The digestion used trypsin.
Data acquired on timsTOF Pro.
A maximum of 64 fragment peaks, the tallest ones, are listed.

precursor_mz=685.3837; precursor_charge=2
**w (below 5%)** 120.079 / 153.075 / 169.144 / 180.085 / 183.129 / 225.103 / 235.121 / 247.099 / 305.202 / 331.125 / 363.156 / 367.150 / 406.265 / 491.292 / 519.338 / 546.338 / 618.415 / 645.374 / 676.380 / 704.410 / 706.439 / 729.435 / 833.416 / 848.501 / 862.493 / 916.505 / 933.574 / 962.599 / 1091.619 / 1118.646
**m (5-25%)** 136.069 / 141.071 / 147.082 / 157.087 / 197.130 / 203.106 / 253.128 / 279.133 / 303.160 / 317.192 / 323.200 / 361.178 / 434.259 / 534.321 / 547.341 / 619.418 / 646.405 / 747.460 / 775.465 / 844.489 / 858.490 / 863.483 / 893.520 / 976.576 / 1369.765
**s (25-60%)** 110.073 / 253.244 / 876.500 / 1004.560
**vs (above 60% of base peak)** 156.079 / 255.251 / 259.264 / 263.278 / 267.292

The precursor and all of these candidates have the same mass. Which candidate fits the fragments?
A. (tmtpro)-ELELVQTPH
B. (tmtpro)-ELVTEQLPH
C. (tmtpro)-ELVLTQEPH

Option B: (tmtpro)-ELVTEQLPH. How many b and y ions match? 5 for A, 8 for B and 5 for C.

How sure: very strong, 99%
Fragment ions: 156.079 y1; 253.128 y2; 434.259 b1; 547.341 b2; 646.405 b3; 747.460 b4; 876.500 b5; 1004.560 b6; 235.121 y2-H2O; 303.160 y5-H2O²⁺; 729.435 b4-H2O; 858.490 b5-H2O; 406.265 a1; 519.338 a2; 618.415 a3; 848.501 a5; 676.380 precursor-H2O²⁺; 1369.765 precursor; 110.073 H immonium